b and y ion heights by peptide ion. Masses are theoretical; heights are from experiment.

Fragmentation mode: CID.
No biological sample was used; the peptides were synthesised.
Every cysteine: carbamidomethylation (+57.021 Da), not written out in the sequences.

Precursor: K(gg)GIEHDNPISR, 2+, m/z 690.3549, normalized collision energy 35
<pre>
[262.151,9] y2+
[300.167,9] b2+
[375.235,3] y3+
[413.251,31] b3+
[419.712,5] y7++
[454.715,3] b7++
[472.288,52] y4+
[484.233,2] y8++
[503.241,4] b8++
[540.775,8] y9++
[542.293,26] b4+
[559.783,5] b9++
[569.286,22] y10++
[586.331,100] y5+
[603.299,3] b10++
[679.352,20] b5+
[701.358,34] y6+
[794.379,60] b6+
[838.417,75] y7+
[908.422,31] b7+
[967.459,54] y8+
[1005.475,2] b8+
[1080.543,13] y9+
[1118.559,13] b9+
[1137.565,5] y10+
[1205.591,7] b10+
</pre>

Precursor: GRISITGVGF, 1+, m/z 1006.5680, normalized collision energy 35
<pre>
[322.176,6] y3+
[327.214,6] b3+
[379.198,17] y4+
[414.246,12] b4+
[480.245,21] y5+
[527.330,17] b5+
[593.329,15] y6+
[628.378,15] b6+
[680.361,3] y7+
[685.399,32] b7+
[784.468,40] b8+
[793.445,3] y8+
[841.489,100] b9+
[949.547,13] y9+
</pre>

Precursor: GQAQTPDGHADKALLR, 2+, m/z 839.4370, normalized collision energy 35
<pre>
[288.203,3] y2+
[401.287,4] y3+
[472.324,7] y4+
[482.218,1] b10++
[486.231,16] b5+
[490.785,4] y9++
[539.731,1] b11++
[548.299,2] y10++
[583.283,2] b6+
[596.825,15] y11++
[600.419,51] y5+
[639.297,1] b13++
[647.349,17] y12++
[695.839,2] b14++
[698.310,11] b7+
[711.378,5] y13++
[715.446,20] y6+
[746.897,30] y14++
[752.381,1] b15++
[786.483,18] y7+
[810.926,9] y15++
[892.391,5] b9+
[923.542,5] y8+
[963.428,9] b10+
[980.564,83] y9+
[1078.455,27] b11+
[1095.591,5] y10+
[1192.643,100] y11+
[1206.550,4] b12+
[1277.587,2] b13+
[1293.691,17] y12+
[1390.671,3] b14+
[1421.750,1] y13+
[1492.787,1] y14+
[1503.755,11] b15+
</pre>

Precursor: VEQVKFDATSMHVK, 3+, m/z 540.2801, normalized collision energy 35
<pre>
[229.118,18] b2+
[246.181,3] y2+
[301.160,2] y5++
[351.684,16] y6++
[357.177,7] b3+
[383.240,4] y3+
[387.202,9] y7++
[423.721,3] b7++
[444.716,3] y8++
[456.245,30] b4+
[459.240,5] b8++
[509.764,8] b9++
[514.281,11] y4+
[518.250,14] y9++
[582.298,11] y10++
[584.340,1] b5+
[601.313,19] y5+
[618.800,3] b11++
[631.832,26] y11++
[687.330,68] b12++
[695.861,100] y12++
[702.360,17] y6+
[731.409,2] b6+
[736.864,13] b13++
[760.382,31] y13++
[773.397,6] y7+
[846.436,10] b7+
[888.424,2] y8+
[917.473,4] b8+
[1035.493,2] y9+
</pre>

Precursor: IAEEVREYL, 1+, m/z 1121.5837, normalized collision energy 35
<pre>
[443.214,2] b4+
[542.282,3] b5+
[580.309,5] y4+
[679.377,95] y5+
[698.383,30] b6+
[808.420,56] y6+
[827.426,31] b7+
[937.463,6] y7+
[990.489,42] b8+
[1008.500,100] y8+
</pre>

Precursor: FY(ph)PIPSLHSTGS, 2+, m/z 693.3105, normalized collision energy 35
<pre>
[351.151,2] y4+
[391.105,64] b2+
[488.210,11] y5+
[498.261,2] y10++
[518.239,2] b8++
[561.755,5] b9++
[601.242,57] b4+
[612.278,6] b10++
[619.776,7] y11++
[640.789,10] b11++
[785.379,86] y8+
[898.463,7] y9+
[995.516,100] y10+
[1035.470,5] b8+
[1122.502,2] b9+
</pre>

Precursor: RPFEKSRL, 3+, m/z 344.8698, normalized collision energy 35
<pre>
[252.169,16] y4++
[254.161,58] b2+
[288.203,5] y2+
[316.690,5] y5++
[329.687,5] b5++
[373.203,5] b6++
[375.235,100] y3+
[390.224,32] y6++
[401.230,50] b3+
[438.751,16] y7++
[451.254,11] b7++
[503.330,42] y4+
[530.272,47] b4+
[632.373,5] y5+
</pre>

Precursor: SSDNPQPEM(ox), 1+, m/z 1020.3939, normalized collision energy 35
<pre>
[392.149,63] y3+
[404.141,11] b4+
[501.194,5] b5+
[520.207,4] y4+
[617.260,100] y5+
[629.253,90] b6+
[726.305,3] b7+
[731.303,14] y6+
[846.330,5] y7+
[855.348,36] b8+
</pre>

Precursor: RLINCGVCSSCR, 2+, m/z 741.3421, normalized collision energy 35
<pre>
[270.192,5] b2+
[357.689,5] b6++
[383.277,11] b3+
[407.224,5] b7++
[422.182,11] y3+
[493.186,5] y8++
[497.319,21] b4+
[509.214,11] y4+
[606.750,11] y10++
[654.286,21] b11++
[657.350,16] b5+
[663.292,100] y11++
[669.244,32] y5+
[714.372,42] b6+
[768.313,16] y6+
[813.440,58] b7+
[825.334,21] y7+
[973.471,37] b8+
[985.365,16] y8+
[1060.503,16] b9+
[1099.408,32] y9+
[1147.535,21] b10+
[1212.492,26] y10+
[1307.565,26] b11+
[1325.576,47] y11+
</pre>

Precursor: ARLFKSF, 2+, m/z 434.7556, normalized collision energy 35
<pre>
[166.086,19] y1+
[228.146,3] b2+
[253.118,35] y2+
[308.700,5] b5++
[341.230,2] b3+
[352.216,50] b6++
[381.213,4] y3+
[399.237,6] y6++
[488.298,17] b4+
[528.282,5] y4+
[616.393,100] b5+
[641.366,3] y5+
[703.425,6] b6+
</pre>

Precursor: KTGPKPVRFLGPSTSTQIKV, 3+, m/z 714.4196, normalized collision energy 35
<pre>
[246.181,3] y2+
[359.265,2] y3+
[512.319,2] b5+
[562.851,3] b10++
[591.361,2] b11++
[609.372,1] b6+
[639.359,2] y12++
[639.888,3] b12++
[675.404,6] y6+
[683.404,4] b13++
[708.440,1] b7+
[733.928,3] b14++
[777.444,3] b15++
[815.470,5] y15++
[827.967,5] b16++
[864.541,1] b8+
[879.517,1] y16++
[891.997,55] b17++
[928.044,5] y17++
[948.539,100] b18++
[956.554,10] y18++
[960.536,1] y9+
[1007.078,6] y19++
[1012.586,3] b19++
[1017.557,1] y10+
</pre>